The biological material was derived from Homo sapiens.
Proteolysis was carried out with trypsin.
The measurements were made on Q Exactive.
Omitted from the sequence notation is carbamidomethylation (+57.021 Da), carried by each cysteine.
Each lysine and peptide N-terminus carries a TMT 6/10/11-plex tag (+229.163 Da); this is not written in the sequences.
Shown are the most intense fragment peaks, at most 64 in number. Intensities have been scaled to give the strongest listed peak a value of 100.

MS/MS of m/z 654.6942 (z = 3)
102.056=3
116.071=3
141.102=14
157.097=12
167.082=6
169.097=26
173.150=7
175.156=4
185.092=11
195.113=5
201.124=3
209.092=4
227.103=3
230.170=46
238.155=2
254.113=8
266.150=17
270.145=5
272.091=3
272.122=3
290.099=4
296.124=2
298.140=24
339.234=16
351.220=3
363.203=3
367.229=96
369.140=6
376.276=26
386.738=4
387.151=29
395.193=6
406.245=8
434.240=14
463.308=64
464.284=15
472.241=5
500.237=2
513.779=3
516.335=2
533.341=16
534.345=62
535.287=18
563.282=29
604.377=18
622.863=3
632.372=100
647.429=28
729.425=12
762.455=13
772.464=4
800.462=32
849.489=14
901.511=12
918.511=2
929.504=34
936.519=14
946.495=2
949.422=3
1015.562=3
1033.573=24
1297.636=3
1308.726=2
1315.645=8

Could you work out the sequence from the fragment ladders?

Since the precursor at m/z 654.6942 has charge 3+, its neutral mass is 1961.061 Da.

y ions read from the C-terminal end; the starting point is water plus a proton (19.018):
y1 376.276: +357.258 = K(+229.16)
y2 463.308: +87.032 = S
y3 534.345: +71.037 = A
y4 647.429: +113.084 = L/I
y5 762.455: +115.026 = D
y6 849.489: +87.034 = S
y7 936.519: +87.030 = S
y8 1033.573: +97.054 = P
The last y ion falls 928.50 short of MH+, which corresponds to unidentified residues

b series, N-terminal residue first, counted from a proton (1.007):
b1 367.229: +366.222 = H with the terminal +229.16
b2 464.284: +97.055 = P
b4 632.372: +168.088 = possibly A + P (order not shown)
b5 729.425: +97.053 = P
b6 800.462: +71.037 = A
b7 929.504: +129.042 = E
b ion 1315.645: +386.141 = unidentified residues

Putting the steps together: HP[168.088 Da]PAEPSSDLASK. This is not a full sequence. L = Leu or Ile.

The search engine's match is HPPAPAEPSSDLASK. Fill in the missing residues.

168.088: PA, 168.090 by calculation
Whole peptide: calculated 1961.062 Da, measured 1961.061.

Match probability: 99%
Peak annotations:
imm. E	102.056
int(PA-CO)	141.102
int(PS-CO)	157.097
int(PS-H2O)	167.082
int(PA)	169.097
int(PS)	185.092
int(PP)	195.113
int(EP-H2O)	209.092
int(EP)	227.103
intact tag	230.170
int(PSS-H2O)	254.113
int(PPA)	266.150
int(PSS)	272.122
int(SSD)	290.099
int(PAE)	298.140
a1	339.234
int(PPAP)	363.203
b1	367.229
y1	376.276
int(PSSD)	387.151
int(PAEP)	395.193
int(PPAPA)	434.240
y2	463.308
b2	464.284
int(PSSDL)	500.237
b8++	513.779
y3-H2O	516.335
a3	533.341
y3	534.345
int(PPAPAE)	563.282
a4	604.377
b4	632.372
y4	647.429
b5	729.425
y5	762.455
a6	772.464
b6	800.462
y6	849.489
a7	901.511
y7-H2O	918.511
b7	929.504
y7	936.519
y8-H2O	1015.562
y8	1033.573
b11-H2O	1297.636
b11	1315.645